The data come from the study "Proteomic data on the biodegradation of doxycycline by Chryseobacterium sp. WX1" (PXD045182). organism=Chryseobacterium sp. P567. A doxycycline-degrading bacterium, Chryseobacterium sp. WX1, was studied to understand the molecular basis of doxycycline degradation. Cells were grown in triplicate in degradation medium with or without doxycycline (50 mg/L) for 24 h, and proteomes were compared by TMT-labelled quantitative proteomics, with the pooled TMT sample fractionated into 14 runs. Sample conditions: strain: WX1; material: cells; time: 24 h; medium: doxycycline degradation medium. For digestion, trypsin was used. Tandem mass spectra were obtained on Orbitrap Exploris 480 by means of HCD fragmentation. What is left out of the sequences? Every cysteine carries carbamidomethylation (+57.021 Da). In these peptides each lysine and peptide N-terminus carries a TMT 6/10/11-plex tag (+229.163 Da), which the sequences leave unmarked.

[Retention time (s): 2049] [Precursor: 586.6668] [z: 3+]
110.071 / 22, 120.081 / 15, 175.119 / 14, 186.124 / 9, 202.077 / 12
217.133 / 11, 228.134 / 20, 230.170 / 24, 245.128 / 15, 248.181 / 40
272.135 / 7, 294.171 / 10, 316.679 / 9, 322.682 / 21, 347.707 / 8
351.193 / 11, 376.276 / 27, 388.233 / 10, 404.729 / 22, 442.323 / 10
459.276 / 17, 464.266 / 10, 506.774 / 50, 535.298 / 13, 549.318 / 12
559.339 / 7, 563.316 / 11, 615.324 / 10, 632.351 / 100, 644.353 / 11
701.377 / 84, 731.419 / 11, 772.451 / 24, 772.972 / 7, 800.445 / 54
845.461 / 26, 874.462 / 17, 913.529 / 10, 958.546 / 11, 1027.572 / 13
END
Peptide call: TGAQGGVLNVPFVNR
Posterior probability: 0.99
Modifications: only the fixed ones
Chemical formula: C75[13C]4H129N22[15N]O22
Monoisotopic mass: 1756.9787 Da
Mass error: -0.1 ppm
Explained intensity: 61%
Bonds covered: 9 of 14
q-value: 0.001
From protein: Uncharacterized protein (EU348_01025, A0A411DHQ6)
Location: 403-417
Measured neutral mass: 1756.979 Da
Assigned peaks: imm F = 120.081; y1 = 175.119; internal PF-28 = 217.133; internal LN = 228.134; cleaved tag = 230.170; internal PF = 245.128; y2-17 = 272.135; y5(2+) = 316.679; b3 = 459.276; y4 = 535.298; y5-17 = 615.324; y5 = 632.351; b5 = 644.353; b6 = 701.377; y6 = 731.419; a7 = 772.451; b7 = 800.445; y7 = 845.461; b8 = 913.529; y8 = 958.546; b9 = 1027.572